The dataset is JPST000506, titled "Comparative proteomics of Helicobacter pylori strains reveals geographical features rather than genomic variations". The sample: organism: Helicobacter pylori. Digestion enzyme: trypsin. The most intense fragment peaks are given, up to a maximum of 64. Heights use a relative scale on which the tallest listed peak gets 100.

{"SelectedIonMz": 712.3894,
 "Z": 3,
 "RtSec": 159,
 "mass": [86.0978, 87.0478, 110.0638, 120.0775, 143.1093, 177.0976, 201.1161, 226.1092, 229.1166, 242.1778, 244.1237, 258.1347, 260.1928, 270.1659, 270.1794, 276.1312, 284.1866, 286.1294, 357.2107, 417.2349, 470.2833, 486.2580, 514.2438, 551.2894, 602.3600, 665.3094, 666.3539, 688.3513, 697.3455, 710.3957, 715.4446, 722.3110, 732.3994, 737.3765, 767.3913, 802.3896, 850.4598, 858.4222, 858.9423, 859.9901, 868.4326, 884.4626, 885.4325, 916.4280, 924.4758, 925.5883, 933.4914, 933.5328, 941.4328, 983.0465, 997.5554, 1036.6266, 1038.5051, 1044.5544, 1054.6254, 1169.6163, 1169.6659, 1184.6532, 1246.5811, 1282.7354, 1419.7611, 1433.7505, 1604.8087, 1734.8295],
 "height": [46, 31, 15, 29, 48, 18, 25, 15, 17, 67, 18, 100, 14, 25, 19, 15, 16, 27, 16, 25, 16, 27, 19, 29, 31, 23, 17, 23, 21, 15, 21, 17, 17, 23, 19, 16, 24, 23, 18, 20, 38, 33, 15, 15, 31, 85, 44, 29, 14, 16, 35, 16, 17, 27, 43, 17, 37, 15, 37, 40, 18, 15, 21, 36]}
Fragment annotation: 602.3600 (y5) | 715.4446 (y6) | 925.5883 (y8) | 1054.6254 (y9) | 1169.6659 (y10) | 1282.7354 (y11) | 710.3957 (y12(2+)) | 859.9901 (y15(2+)) | 933.4914 (y16(2+)) | 983.0465 (y17(2+)) | 270.1794 (b2) | 1036.6266 (y9-H2O) | 858.9423 (b15-H2O(2+)) | 86.0978 (imm(L/I))
Top candidate: (+57.02)-IVFLGEHLDEPIISNLIR [80%] or something unlisted [20%]
Measured neutral mass: 2134.146 Da